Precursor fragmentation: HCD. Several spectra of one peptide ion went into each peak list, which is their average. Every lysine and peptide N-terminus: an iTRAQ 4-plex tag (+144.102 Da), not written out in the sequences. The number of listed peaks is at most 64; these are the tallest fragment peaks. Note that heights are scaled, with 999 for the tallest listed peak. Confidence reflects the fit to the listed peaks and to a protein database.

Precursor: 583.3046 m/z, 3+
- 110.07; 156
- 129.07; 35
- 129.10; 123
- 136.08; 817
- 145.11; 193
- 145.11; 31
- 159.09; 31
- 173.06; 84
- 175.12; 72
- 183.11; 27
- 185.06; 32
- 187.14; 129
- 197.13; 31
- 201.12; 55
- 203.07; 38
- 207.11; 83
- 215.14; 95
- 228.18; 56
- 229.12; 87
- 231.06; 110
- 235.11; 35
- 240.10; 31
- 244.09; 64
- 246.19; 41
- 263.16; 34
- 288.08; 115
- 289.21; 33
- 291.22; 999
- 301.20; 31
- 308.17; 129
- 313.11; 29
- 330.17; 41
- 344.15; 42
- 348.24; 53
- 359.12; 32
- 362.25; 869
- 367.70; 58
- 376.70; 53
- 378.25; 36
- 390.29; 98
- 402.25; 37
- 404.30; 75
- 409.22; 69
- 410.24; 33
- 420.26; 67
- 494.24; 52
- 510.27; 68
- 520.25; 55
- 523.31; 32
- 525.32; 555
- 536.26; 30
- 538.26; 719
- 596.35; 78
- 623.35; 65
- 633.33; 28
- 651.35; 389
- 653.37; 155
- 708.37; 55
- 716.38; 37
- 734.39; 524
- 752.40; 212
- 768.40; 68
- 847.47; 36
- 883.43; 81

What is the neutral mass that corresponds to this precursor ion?
Mass (neutral) 1746.892 Da, computed as (m/z − 1.00728) × 3.

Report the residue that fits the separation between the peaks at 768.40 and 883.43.
The difference is 115.03, which corresponds to aspartate (D), residue mass 115.03.

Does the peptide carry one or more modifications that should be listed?
Negative.

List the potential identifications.
YTEITIDDGAYAK
Confidence in the match: secure, 99%

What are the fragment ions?
  129.07 internal-GA
  136.08 immonium Y
  145.11 cleaved tag
  173.06 internal-DG
  187.14 internal-IT-CO
  197.13 internal-IT-H2O
  201.12 internal-ID-CO
  203.07 internal-DD-CO
  207.11 internal-AY-CO
  215.14 internal-IT
  229.12 internal-ID
  231.06 internal-DD
  235.11 internal-AY
  244.09 internal-DGA
  263.16 y3 2+
  288.08 internal-DDG
  291.22 y1
  308.17 b1
  330.17 internal-TID
  344.15 internal-IDD
  359.12 internal-DDGA
  362.25 y2
  409.22 b2
  510.27 a3
  520.25 b3-H2O
  525.32 y3
  538.26 b3
  596.35 y4
  623.35 a4
  633.33 b4-H2O
  651.35 b4
  653.37 y5
  734.39 b5-H2O
  752.40 b5
  768.40 y6
  847.47 b6-H2O
  883.43 y7